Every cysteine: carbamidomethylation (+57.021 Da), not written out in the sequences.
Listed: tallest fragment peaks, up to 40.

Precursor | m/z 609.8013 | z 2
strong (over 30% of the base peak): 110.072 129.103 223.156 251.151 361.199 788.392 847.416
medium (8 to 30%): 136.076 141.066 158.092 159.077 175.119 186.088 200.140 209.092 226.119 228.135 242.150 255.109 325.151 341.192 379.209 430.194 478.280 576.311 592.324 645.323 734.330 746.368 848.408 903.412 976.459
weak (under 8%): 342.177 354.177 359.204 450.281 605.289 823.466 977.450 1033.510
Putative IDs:
  NASVTTGPDAASK (probable)
  NKELEATEER (unlikely)
Different peptides fit this precursor.
Mods: none; Formula: C49H83N15O21; Calculated monoisotopic mass: 1217.5888 Da; Mass error: -0.6 ppm; Intensity explained: 29%; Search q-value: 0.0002; Organism: Neurospora crassa; Observed mass: 1217.588 Da; Stretches of unproven order: N1-A2, S3-V4, G7-K13
Assigned peaks, assuming the first:
m/z 129.103: y1-H2O
m/z 847.416: y9
m/z 255.109: b3-H2O
m/z 158.092: a2
m/z 186.088: b2
m/z 645.323: y7
m/z 746.368: y8
m/z 354.177: b4-H2O
m/z 1033.510: y11

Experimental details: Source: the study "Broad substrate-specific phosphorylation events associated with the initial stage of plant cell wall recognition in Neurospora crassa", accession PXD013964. The biological material was derived from Neurospora crassa. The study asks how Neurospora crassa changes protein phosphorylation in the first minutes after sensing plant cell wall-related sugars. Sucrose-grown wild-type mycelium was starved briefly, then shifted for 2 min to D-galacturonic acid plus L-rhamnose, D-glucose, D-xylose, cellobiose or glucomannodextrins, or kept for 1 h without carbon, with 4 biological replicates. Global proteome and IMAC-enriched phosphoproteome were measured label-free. Sample conditions: strain: FGSC 2489; genotype: wild type; medium: Vogel's salts, pre-grown on 2% sucrose; treatment: D-galacturonic acid + L-rhamnose; dose: 1 mM each; time: 2 minute. The proteins were cleaved with trypsin. Mass spectrometer: Q Exactive.